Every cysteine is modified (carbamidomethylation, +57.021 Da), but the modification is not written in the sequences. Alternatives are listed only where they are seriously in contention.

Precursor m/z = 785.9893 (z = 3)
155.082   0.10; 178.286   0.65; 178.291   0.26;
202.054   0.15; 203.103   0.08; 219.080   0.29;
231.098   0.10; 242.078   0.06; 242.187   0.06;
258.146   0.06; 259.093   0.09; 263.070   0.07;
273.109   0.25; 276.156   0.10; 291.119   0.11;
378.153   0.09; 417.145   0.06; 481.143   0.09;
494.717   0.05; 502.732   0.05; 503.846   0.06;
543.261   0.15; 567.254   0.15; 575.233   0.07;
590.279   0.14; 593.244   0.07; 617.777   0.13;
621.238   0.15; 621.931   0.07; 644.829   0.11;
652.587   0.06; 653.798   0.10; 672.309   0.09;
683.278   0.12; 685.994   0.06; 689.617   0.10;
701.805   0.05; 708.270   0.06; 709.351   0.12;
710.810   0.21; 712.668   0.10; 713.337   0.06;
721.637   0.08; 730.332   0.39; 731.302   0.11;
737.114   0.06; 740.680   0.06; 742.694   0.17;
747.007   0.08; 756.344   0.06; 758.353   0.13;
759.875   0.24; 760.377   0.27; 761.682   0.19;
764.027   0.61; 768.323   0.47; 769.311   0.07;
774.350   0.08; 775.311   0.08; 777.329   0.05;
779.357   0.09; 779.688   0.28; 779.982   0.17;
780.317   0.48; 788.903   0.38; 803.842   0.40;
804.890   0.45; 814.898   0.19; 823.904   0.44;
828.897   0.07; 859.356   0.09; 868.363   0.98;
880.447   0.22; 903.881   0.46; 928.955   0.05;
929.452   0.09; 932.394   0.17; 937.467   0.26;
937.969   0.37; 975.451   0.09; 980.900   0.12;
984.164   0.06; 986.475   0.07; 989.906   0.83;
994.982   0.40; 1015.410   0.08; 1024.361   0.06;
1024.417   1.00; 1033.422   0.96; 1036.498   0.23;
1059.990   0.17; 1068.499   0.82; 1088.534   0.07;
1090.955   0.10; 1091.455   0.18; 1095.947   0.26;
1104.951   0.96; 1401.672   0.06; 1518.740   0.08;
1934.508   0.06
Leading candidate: ERRDDFANETADDAEAGDSE(me)E, 80% or ERRDDFANETADDAEAGDSEE(me), 10%
Localization is not certain.
Protein's organism: Escherichia coli; Observed mass: 2354.946 Da
Explained peaks for the leading candidate:
| m/z | ion |
|---|---|
| 291.119 | y2 |
| 378.153 | y3 |
| 621.238 | y6 |
| 672.309 | b5 |
| 502.732 | b8(2+) |
| 567.254 | b9(2+) |
| 617.777 | b10(2+) |
| 710.810 | b12(2+) |
| 768.323 | b13(2+) |
| 803.842 | b14(2+) |
| 868.363 | b15(2+) |
| 903.881 | b16(2+) |
| 932.394 | b17(2+) |
| 989.906 | b18(2+) |
| 1033.422 | b19(2+) |
| 1104.951 | b20(2+) |
| 273.109 | y2-H2O |
| 701.805 | b12-H2O(2+) |
| 859.356 | b15-H2O(2+) |
| 980.900 | b18-H2O(2+) |
| 1024.417 | b19-H2O(2+) |
| 1095.947 | b20-H2O(2+) |
| 779.982 | precursor-H2O(3+) |
| 780.317 | precursor-NH3(3+) |
| 203.103 | int. ET-CO |
| 231.098 | int. ET |
| 543.261 | int. RRDD |

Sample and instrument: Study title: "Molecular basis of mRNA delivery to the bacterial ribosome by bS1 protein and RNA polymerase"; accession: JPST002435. Source species: Escherichia coli. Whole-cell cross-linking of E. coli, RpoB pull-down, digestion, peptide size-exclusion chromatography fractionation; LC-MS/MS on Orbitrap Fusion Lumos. Sample conditions: fraction: peptide SEC fraction 9. Protease: trypsin. Fragment spectra were generated by HCD and measured on Orbitrap Fusion Lumos.